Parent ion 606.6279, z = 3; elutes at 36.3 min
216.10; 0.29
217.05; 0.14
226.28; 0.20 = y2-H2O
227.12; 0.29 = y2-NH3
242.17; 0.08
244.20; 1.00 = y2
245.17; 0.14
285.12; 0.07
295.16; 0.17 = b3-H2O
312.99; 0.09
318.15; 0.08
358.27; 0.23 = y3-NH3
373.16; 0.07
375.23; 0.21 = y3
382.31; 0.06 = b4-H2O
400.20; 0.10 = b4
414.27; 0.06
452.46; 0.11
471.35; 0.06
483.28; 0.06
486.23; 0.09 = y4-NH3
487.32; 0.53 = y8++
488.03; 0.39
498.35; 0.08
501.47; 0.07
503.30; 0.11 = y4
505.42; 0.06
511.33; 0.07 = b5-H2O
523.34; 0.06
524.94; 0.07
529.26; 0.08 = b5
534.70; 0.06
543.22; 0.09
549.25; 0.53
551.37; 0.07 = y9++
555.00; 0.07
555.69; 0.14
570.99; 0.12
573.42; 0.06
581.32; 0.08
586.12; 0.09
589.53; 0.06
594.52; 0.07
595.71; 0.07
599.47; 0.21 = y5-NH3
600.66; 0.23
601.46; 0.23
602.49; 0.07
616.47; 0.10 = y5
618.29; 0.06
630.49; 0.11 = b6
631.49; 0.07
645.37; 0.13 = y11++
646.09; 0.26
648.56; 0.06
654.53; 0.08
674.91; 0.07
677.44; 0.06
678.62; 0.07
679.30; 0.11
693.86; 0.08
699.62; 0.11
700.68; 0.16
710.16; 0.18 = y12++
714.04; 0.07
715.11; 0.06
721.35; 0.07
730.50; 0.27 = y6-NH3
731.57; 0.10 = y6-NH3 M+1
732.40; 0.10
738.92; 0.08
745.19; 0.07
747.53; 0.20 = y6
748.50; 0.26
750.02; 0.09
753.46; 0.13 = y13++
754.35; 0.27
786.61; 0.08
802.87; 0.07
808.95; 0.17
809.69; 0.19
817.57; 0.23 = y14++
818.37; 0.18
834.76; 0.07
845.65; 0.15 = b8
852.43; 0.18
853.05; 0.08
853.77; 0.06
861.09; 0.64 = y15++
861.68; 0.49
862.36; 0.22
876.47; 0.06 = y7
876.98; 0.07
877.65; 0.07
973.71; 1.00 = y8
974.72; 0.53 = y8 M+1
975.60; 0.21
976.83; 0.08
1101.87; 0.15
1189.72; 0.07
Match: PSQSETSKPEMIQMPK (0.99)
PTMs: none | Monoisotopic mass: 1816.8699 Da | Precursor mass error: -4.4 ppm | Matched intensity: 45% | Backbone bonds with an ion: 14 of 15 | Order taken from the database: P15-K16

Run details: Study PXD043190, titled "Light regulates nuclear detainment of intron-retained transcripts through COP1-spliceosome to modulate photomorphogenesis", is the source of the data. This one is from Arabidopsis thaliana. Recorded for this sample: genotype: DCS4 overexpression (Flag tag); treatment: immunoprecipitation bait DCS4 (Flag tag). Protein cleavage by trypsin. Spectra were acquired by HCD fragmentation; the instrument was Orbitrap Fusion. MS2 resolution: low (0.5 m/z tolerance).